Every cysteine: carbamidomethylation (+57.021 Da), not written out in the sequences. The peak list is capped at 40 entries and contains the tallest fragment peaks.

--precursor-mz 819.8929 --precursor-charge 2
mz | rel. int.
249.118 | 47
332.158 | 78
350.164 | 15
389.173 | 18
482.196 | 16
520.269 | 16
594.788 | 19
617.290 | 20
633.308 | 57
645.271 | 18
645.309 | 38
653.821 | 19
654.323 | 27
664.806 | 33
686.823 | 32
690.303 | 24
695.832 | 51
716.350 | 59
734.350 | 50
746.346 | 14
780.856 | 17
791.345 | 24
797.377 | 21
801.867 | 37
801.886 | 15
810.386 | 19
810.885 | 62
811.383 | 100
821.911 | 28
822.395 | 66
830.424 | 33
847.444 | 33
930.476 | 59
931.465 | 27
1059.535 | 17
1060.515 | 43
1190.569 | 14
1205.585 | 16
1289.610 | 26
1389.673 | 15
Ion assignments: -
Shortlist: not identified
Measured neutral mass: 1637.771 Da

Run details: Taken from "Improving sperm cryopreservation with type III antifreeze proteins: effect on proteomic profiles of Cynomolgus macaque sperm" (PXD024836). The sample: organism: Macaca fascicularis; material: sperm. The digest was prepared with trypsin. The instrument in this experiment was timsTOF Pro.